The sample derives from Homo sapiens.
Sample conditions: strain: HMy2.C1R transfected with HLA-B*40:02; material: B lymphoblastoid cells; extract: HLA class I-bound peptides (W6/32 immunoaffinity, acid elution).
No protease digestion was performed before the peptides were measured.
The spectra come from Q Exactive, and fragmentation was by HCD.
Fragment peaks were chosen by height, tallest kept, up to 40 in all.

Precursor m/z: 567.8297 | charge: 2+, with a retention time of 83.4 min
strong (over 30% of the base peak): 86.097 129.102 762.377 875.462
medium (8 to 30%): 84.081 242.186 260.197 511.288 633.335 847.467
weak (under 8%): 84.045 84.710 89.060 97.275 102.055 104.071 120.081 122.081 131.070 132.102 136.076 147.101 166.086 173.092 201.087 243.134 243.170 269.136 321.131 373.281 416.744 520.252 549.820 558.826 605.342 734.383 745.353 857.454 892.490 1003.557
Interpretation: RDFTLELKL
Assignment confidence: 0.99
Mass error: +0.3 ppm
Cleavages seen: 5 of 8
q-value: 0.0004
Fragment annotation: 132.102 (y1+) | 260.197 (y2+) | 373.281 (y3+) | 520.252 (b4+) | 633.335 (b5+) | 762.377 (b6+) | 875.462 (b7+) | 1003.557 (b8+) | 242.186 (y2-H2O+) | 243.170 (y2-NH3+) | 745.353 (b6-NH3+) | 857.454 (b7-H2O+) | 605.342 (a5+) | 734.383 (a6+) | 847.467 (a7+) | 558.826 (prec-H2O++) | 243.134 (internal-LE) | 84.045 (imm E-H2O) | 84.081 (imm K-NH3) | 86.097 (imm L/I) | 102.055 (imm E) | 120.081 (imm F)